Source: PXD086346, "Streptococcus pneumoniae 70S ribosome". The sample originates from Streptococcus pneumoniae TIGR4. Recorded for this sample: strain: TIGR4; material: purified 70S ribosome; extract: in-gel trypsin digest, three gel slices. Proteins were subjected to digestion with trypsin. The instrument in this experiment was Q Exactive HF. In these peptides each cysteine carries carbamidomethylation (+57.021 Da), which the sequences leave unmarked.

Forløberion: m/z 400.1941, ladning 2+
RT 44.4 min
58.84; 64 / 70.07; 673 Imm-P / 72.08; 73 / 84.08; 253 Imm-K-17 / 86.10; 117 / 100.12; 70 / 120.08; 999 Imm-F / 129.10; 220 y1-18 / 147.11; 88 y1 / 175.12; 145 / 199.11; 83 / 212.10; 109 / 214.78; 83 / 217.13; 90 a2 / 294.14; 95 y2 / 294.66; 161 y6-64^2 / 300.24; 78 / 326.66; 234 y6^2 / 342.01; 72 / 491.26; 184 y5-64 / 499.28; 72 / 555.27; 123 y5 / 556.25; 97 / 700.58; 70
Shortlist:
#1 FPGGFM[Oxidation]K (very high)
Modified residues: oxidation on M6
Molecular formula: C38H54N8O9S
Precursor mass error: +0.3 ppm
Intensity explained: 73%
Cleavages seen: 4 of 6
Taxon: Streptococcus pneumoniae
Measured neutral mass: 798.374 Da
Residues whose order the peaks leave open: G3-F5